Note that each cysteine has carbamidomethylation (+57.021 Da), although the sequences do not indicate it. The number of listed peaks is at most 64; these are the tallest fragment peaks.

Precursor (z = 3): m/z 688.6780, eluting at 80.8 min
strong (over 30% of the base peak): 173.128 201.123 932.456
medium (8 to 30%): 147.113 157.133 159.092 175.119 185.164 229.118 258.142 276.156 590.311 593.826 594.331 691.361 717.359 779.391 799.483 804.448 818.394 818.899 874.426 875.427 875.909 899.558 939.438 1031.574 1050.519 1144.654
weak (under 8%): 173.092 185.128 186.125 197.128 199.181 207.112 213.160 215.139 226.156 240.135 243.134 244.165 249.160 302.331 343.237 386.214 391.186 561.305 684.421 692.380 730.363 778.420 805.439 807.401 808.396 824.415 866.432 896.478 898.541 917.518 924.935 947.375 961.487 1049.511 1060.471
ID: TVLDSDCELNILTAKDEK
Est. probability: 50%
Next best: TVIDSDCELNILTAKDEK (50%)
I/L variants: identical fragment masses.
Measured neutral mass: 2063.012 Da
Peak identities (first sequence): 147.113: y1+, 173.092: internal-TA, 173.128: a2+, 185.164: internal-VL-CO, 197.128: internal-LT-H2O, 201.123: b2+, 213.160: internal-VL, 215.139: internal-LT, 229.118: internal-LD, 243.134: internal-EL, 258.142: y2-H2O+, 276.156: y2+, 391.186: y3+, 590.311: y5+, 691.361: y6+, 717.359: y12++, 804.448: y7+, 818.394: y14++, 818.899: y14++ isotope, 875.909: y15++, 917.518: y8+, 932.456: y16++, 1031.574: y9+, 1144.654: y10+

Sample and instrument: Proteolysis: trypsin.